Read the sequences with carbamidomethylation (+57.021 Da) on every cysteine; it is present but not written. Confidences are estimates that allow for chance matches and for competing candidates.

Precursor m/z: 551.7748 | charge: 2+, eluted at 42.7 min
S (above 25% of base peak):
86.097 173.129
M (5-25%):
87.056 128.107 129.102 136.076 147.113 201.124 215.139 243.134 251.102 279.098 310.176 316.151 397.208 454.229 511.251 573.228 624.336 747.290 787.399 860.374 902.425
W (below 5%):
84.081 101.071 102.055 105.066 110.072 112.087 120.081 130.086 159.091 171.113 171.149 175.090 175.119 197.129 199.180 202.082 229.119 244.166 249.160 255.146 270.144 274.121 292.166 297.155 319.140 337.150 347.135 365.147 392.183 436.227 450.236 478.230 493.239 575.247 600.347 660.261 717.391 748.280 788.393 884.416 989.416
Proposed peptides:
* SIDYIGGSYK | 0.99
Mods: none | Chemical formula: C50H75N11O17 | Calculated mass: 1101.5342 Da | Explained intensity: 74% | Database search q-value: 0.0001 | Measured neutral mass: 1101.535 Da | Order not fixed by the main ion series: S1-I2
Fragment assignments:
147.11 y1 +K
310.18 y2 +Y
397.21 y3 +S
454.23 y4 +G
511.25 y5 +G
624.34 y6 +I
787.40 y7 +Y
902.43 y8 +D
201.12 b2 +SI
316.15 b3 +D
129.10 y1-H2O
130.09 y1-NH3
292.17 y2-H2O
493.24 y5-H2O
884.42 y8-H2O
173.13 a2
171.11 int(IG)
202.08 int(GGS)
229.12 int(ID)
251.10 int(SY)
279.10 int(DY)
365.15 int(GGSY)
392.18 int(IDY)
84.08 immonium K-NH3
86.10 immonium L/I
136.08 immonium Y

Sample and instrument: The protein sample was treated with trypsin for digestion. Fragmentation: HCD; instrument: Q Exactive.